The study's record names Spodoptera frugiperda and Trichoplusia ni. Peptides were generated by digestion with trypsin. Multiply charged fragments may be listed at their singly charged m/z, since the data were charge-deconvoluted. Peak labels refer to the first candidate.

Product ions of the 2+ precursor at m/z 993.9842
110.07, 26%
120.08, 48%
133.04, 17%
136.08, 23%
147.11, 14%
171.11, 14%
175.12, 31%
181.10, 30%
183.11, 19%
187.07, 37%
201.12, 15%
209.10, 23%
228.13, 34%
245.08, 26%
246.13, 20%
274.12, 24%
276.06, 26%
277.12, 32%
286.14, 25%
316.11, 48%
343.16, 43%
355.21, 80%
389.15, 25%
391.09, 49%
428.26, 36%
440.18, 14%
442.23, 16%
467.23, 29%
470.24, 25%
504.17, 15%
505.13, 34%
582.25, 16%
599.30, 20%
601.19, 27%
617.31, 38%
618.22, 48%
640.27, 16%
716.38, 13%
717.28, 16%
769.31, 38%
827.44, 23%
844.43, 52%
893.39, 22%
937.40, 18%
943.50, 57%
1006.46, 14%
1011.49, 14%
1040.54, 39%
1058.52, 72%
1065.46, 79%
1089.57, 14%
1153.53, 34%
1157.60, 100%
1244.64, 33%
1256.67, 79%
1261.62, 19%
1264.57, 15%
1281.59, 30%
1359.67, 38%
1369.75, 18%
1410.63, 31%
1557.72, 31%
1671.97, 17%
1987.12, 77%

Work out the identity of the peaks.
  1157.60 y11
  355.21 y3
  1256.67 y12
  1058.52 y10
  943.50 y9
  844.43 y8
  391.09 internal-DC(cam)D
  120.08 imm. F
  618.22 b5
  343.16 b3
  617.31 y5
  505.13 internal-NDC(cam)D
  228.13 b2
  601.19 b5-NH3
  110.07 imm. H
  470.24 y4
  389.15 internal-C(cam)DI
  599.30 y5-H2O
  1369.75 y13
  133.04 imm. C(cam)
  201.12 y2-NH3
  504.17 internal-DC(cam)DI
  147.11 y1
  716.38 y6

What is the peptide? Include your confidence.
LNDC(cam)DIVVDVGAVFDHAK (high)

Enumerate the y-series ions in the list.
y1, y3, y4, y5, y6, y8, y9, y10, y11, y12 and y13.

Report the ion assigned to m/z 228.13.
m/z 228.13 is due to b2, that is, the first 2 residues (LN), charge 1+.

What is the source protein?
MYG1 exonuclease isoform X1 (LOC118278194, A0A9R0DHC9, Spodoptera frugiperda), residues 73 to 90; it is shared, with other genes numbering 1.

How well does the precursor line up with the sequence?
We calculate m/z 993.9831, so the error is +1.1 ppm.